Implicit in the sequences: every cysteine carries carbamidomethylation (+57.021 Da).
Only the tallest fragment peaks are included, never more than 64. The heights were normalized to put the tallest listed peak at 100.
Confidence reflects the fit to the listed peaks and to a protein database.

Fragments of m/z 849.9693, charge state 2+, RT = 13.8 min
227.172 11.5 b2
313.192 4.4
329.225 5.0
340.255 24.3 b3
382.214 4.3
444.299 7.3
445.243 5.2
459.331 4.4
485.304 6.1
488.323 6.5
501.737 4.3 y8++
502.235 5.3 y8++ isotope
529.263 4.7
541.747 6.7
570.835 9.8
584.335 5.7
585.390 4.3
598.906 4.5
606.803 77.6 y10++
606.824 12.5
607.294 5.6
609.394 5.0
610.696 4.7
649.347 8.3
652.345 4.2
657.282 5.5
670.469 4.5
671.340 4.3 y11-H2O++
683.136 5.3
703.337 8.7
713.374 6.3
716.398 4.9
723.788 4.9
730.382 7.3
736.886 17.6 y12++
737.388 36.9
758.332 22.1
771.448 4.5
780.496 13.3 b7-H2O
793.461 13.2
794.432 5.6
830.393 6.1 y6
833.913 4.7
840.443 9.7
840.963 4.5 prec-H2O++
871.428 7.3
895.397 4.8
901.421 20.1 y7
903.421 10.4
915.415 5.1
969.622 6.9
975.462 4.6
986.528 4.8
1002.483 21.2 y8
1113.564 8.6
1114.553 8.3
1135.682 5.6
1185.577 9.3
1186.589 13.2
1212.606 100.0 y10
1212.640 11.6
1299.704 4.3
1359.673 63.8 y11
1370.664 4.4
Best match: LLLFPLTAQHENFR (prob. 0.90)
Theoretical neutral mass: 1697.9253 Da
Organism: Mus musculus
Order not fixed by the main ion series: P5-L6, Q9-R14

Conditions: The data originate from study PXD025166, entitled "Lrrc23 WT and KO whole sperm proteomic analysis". The sample was sourced from Mus musculus. The sample: material: sperm; genotype: wild type; extract: urea lysate, trypsin digest. Proteolytic enzyme: trypsin. The experiment used timsTOF Pro as its mass spectrometer.